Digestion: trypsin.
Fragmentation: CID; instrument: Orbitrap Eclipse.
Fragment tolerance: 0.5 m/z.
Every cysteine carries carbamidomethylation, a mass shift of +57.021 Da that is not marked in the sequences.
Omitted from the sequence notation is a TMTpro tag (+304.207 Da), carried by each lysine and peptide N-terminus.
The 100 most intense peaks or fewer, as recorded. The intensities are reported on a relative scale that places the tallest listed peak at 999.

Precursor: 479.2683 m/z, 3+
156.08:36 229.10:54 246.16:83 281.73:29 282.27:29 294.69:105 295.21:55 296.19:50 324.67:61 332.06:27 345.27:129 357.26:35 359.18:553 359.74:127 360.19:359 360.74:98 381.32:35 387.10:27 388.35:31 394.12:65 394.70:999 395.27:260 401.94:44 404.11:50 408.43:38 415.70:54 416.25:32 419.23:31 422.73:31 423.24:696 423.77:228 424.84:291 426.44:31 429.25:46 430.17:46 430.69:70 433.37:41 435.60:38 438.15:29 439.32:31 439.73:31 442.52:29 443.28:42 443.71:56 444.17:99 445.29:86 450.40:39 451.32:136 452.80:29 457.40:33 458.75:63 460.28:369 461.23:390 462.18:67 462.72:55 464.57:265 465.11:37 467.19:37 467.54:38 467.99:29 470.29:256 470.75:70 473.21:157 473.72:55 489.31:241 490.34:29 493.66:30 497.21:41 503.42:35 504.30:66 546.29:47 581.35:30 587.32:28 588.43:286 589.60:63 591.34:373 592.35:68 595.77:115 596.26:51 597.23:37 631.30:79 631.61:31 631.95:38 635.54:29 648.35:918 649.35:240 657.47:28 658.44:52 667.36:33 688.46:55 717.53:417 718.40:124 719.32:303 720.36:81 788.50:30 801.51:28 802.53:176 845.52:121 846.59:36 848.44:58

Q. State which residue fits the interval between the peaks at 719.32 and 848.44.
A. Observed 129.12, residue mass 129.04, matched to glutamate (E).

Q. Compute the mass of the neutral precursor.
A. 1434.783 Da. Working: subtract the proton mass 1.00728 from the m/z, then multiply by 3.

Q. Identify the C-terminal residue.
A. R, that is, arginine.

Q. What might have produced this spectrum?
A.
1) ALVEAGMDVAR (99%)

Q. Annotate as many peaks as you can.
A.
- 394.70: b5(2+)
- 648.35: y6
- 423.24: b6(2+)
- 717.53: b4
- 461.23: a2
- 591.34: y5
- 460.28: y4
- 719.32: y7
- 424.84: y8(2+)
- 588.43: b3
- 489.31: b2
- 649.35: y6 13C
- 345.27: y3
- 718.40: b4 13C
- 845.52: b6
- 595.77: b9(2+)
- 294.69: b3(2+)
- 246.16: y2
- 720.36: y7 13C
- 592.35: y5 13C
- 589.60: b3 13C
- 848.44: y8
- 846.59: b6 13C
- 788.50: b5
- 490.34: b2 13C

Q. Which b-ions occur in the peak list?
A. b2, b3, b4, b5, b6 and b9.

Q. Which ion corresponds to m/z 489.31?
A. The signal at m/z 489.31 corresponds to b2, namely the first 2 residues (AL), charge 1+.

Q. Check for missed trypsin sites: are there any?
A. No, none.